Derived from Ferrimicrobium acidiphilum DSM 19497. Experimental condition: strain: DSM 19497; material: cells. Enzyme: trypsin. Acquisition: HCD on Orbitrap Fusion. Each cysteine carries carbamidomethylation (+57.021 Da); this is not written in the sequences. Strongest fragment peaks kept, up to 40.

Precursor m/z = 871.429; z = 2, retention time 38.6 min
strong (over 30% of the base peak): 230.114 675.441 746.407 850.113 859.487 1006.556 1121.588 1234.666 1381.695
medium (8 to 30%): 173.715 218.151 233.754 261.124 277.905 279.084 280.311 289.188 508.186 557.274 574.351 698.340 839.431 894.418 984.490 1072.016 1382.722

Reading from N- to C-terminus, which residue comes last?
The residue is lysine (K).

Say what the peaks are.
| m/z | ion |
|---|---|
| 218.151 | y2 |
| 289.188 | y3 |
| 574.351 | y6 |
| 746.407 | y8 |
| 859.487 | y9 |
| 1006.556 | y10 |
| 1121.588 | y11 |
| 1234.666 | y12 |
| 1381.695 | y13 |
| 230.114 | b3 |
| 508.186 | b5 |
| 557.274 | b6-CH4SO |
| 839.431 | p-CH4SO^2 |
| 261.124 | int M[Oxidation]L |
| 279.084 | int MM[Oxidation] |

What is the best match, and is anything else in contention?
SAAMM[Oxidation]LDFLGDTAIAAK
ID confidence: probable, 90%
Also possible: SAAM[Oxidation]MLDFLGDTAIAAK, outside chance, 10%
Too few site-determining ions to place the modification firmly.

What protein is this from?
3-isopropylmalate dehydrogenase (leuB, A0A0D8FWL2), residues 295 to 311.

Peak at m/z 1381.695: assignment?
That's y13 at m/z 1381.695, in other words the last 13 residues (MLDFLGDTAIAAK), charge 1+.

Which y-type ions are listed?
y2, y3, y6, y8, y9, y10, y11, y12 and y13.